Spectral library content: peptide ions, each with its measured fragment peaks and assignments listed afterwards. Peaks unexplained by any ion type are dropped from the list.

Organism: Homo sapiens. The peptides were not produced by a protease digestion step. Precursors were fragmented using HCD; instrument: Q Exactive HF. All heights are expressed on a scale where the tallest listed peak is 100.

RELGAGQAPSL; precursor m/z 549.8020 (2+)
m/z 84.045 intensiteit 11 imm(E-H2O)
m/z 86.097 intensiteit 64 imm(L/I)
m/z 101.072 intensiteit 10 imm(Q)
m/z 102.056 intensiteit 8 imm(E)
m/z 112.088 intensiteit 10 imm(R-NH3)
m/z 132.103 intensiteit 19 y1
m/z 186.088 intensiteit 7 GAG internal
m/z 201.124 intensiteit 11 y2-H2O
m/z 219.135 intensiteit 24 y2
m/z 256.130 intensiteit 3 APS internal
m/z 292.662 intensiteit 4 b6++
m/z 298.177 intensiteit 7 y3-H2O
m/z 316.188 intensiteit 100 y3
m/z 356.691 intensiteit 10 b7++
m/z 387.225 intensiteit 9 y4
m/z 392.210 intensiteit 4 b8++
m/z 456.258 intensiteit 3 b4
m/z 527.296 intensiteit 12 b5
m/z 584.318 intensiteit 7 b6
m/z 684.381 intensiteit 10 a7
m/z 712.377 intensiteit 40 b7
m/z 755.419 intensiteit 74 a8
m/z 783.414 intensiteit 77 b8
m/z 967.498 intensiteit 5 b10
Conf.: confident, 99%

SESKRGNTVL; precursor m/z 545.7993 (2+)
m/z 84.045 intensiteit 5 imm(E-H2O)
m/z 84.082 intensiteit 100 imm(K-NH3)
m/z 86.097 intensiteit 20 imm(L/I)
m/z 87.056 intensiteit 4 imm(N)
m/z 101.108 intensiteit 5 imm(K)
m/z 102.056 intensiteit 6 imm(E)
m/z 132.102 intensiteit 18 y1
m/z 189.088 intensiteit 63 a2
m/z 199.072 intensiteit 3 b2-H2O
m/z 217.083 intensiteit 51 b2
m/z 231.171 intensiteit 8 y2
m/z 304.115 intensiteit 4 b3
m/z 380.192 intensiteit 7 b7++
m/z 421.711 intensiteit 19 b8-H2O++
m/z 422.207 intensiteit 8 b8-NH3++
m/z 430.716 intensiteit 9 b8++
m/z 437.761 intensiteit 7 y8++
m/z 471.245 intensiteit 26 b9-H2O++
m/z 471.741 intensiteit 15 b9-NH3++
m/z 480.250 intensiteit 25 b9++
m/z 536.794 intensiteit 6 prec-H2O++
m/z 537.288 intensiteit 8 prec-NH3++
m/z 588.313 intensiteit 3 b5
m/z 627.327 intensiteit 3 b6-H2O
m/z 659.390 intensiteit 4 y6
m/z 759.377 intensiteit 8 b7
m/z 832.432 intensiteit 3 a8
m/z 842.415 intensiteit 12 b8-H2O
m/z 860.428 intensiteit 6 b8
m/z 874.515 intensiteit 13 y8
m/z 931.499 intensiteit 4 a9
m/z 959.495 intensiteit 5 b9
Conf.: confident, 99%

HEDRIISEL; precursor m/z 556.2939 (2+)
m/z 84.045 intensiteit 7 imm(E-H2O)
m/z 86.097 intensiteit 64 imm(L/I)
m/z 102.056 intensiteit 17 imm(E)
m/z 110.072 intensiteit 100 imm(H)
m/z 132.102 intensiteit 22 y1
m/z 173.129 intensiteit 2 IS-CO internal
m/z 189.088 intensiteit 6 SE-CO internal
m/z 201.124 intensiteit 2 IS internal
m/z 217.083 intensiteit 12 SE internal
m/z 239.115 intensiteit 9 a2
m/z 243.135 intensiteit 19 y2-H2O
m/z 249.100 intensiteit 4 b2-H2O
m/z 261.145 intensiteit 2 y2
m/z 267.110 intensiteit 13 b2
m/z 269.623 intensiteit 8 b4++
m/z 326.165 intensiteit 8 b5++
m/z 357.213 intensiteit 2 y6-NH3++
m/z 382.707 intensiteit 16 b6++
m/z 417.219 intensiteit 4 b7-H2O++
m/z 426.224 intensiteit 11 b7++
m/z 481.740 intensiteit 7 b8-H2O++
m/z 490.745 intensiteit 18 b8++
m/z 514.265 intensiteit 6 EDRI internal
m/z 538.236 intensiteit 4 b4
m/z 547.286 intensiteit 5 prec-H2O++
m/z 651.323 intensiteit 4 b5
m/z 730.451 intensiteit 3 y6
m/z 736.412 intensiteit 3 a6
m/z 764.408 intensiteit 6 b6
m/z 833.431 intensiteit 3 b7-H2O
m/z 845.476 intensiteit 13 y7
m/z 851.432 intensiteit 5 b7
m/z 952.488 intensiteit 2 a8
m/z 956.507 intensiteit 3 y8-H2O
m/z 974.518 intensiteit 21 y8
m/z 980.481 intensiteit 7 b8
Conf.: confident, 99%

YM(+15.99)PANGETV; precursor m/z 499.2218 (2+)
m/z 70.066 intensiteit 51 imm(P)
m/z 72.082 intensiteit 100 imm(V)
m/z 74.061 intensiteit 95 imm(T)
m/z 84.045 intensiteit 14 imm(E-H2O)
m/z 87.056 intensiteit 5 imm(N)
m/z 102.056 intensiteit 39 imm(E)
m/z 118.087 intensiteit 65 y1
m/z 136.076 intensiteit 43 imm(Y)
m/z 201.124 intensiteit 23 y2-H2O
m/z 219.135 intensiteit 91 y2
m/z 247.109 intensiteit 4 b2-CH4SO
m/z 283.141 intensiteit 27 PAN internal
m/z 301.115 intensiteit 7 NGE internal
m/z 311.107 intensiteit 31 b2
m/z 340.163 intensiteit 17 PANG internal
m/z 372.154 intensiteit 3 ANGE internal
m/z 387.189 intensiteit 4 y4-H2O
m/z 469.206 intensiteit 32 PANGE internal
m/z 479.198 intensiteit 11 b4
m/z 501.233 intensiteit 5 y5-H2O
m/z 570.255 intensiteit 8 PANGET internal
m/z 586.265 intensiteit 4 b6-CH4SO
m/z 593.241 intensiteit 4 b5
m/z 633.237 intensiteit 5 b6-NH3
m/z 650.262 intensiteit 8 b6
m/z 669.323 intensiteit 17 y7-H2O
m/z 715.308 intensiteit 5 b7-CH4SO
m/z 762.279 intensiteit 5 b7-NH3
m/z 779.305 intensiteit 4 b7
Conf.: confident, 99%

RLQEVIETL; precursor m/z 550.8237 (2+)
m/z 84.045 intensiteit 9 imm(E-H2O)
m/z 86.097 intensiteit 100 imm(L/I)
m/z 101.072 intensiteit 4 imm(Q)
m/z 102.056 intensiteit 18 imm(E)
m/z 132.103 intensiteit 53 y1
m/z 215.140 intensiteit 12 y2-H2O
m/z 233.151 intensiteit 41 y2
m/z 270.194 intensiteit 2 b2
m/z 313.685 intensiteit 5 b5++
m/z 344.183 intensiteit 27 y3-H2O
m/z 371.193 intensiteit 2 LQE internal
m/z 398.254 intensiteit 2 b3
m/z 527.295 intensiteit 14 b4
m/z 541.816 intensiteit 4 prec-H2O++
m/z 598.369 intensiteit 4 a5
m/z 626.365 intensiteit 33 b5
m/z 711.453 intensiteit 12 a6
m/z 739.449 intensiteit 29 b6
m/z 840.498 intensiteit 9 a7
m/z 868.492 intensiteit 32 b7
m/z 941.542 intensiteit 3 a8
m/z 951.528 intensiteit 4 b8-H2O
m/z 969.540 intensiteit 5 b8
Conf.: confident, 99%